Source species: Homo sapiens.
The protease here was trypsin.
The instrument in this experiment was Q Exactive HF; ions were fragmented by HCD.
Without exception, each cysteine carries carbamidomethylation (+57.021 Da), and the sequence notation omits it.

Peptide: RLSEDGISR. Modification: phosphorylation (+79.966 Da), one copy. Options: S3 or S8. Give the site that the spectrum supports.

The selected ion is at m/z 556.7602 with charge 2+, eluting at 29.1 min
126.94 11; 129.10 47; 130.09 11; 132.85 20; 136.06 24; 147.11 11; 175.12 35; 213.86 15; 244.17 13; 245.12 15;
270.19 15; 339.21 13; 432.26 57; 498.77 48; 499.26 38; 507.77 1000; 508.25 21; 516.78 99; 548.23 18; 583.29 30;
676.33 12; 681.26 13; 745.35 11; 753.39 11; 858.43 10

y4 at 432.26, y6 at 676.33 and b5 at 681.26 can be explained by S3 but not by S8. The modification sits at S3, so the peptide is RLS[Phospho]EDGISR.

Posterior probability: 0.99
Labelled peaks:
y1 175.12
y4 432.26
y6 676.33
b2 270.19
b5 681.26
y2-NH3 245.12
y7-H3PO4 745.35
y8-H3PO4 858.43
b3-H3PO4 339.21
b5-H3PO4 583.29
b7-H3PO4 753.39
precursor-H3PO4^2 507.77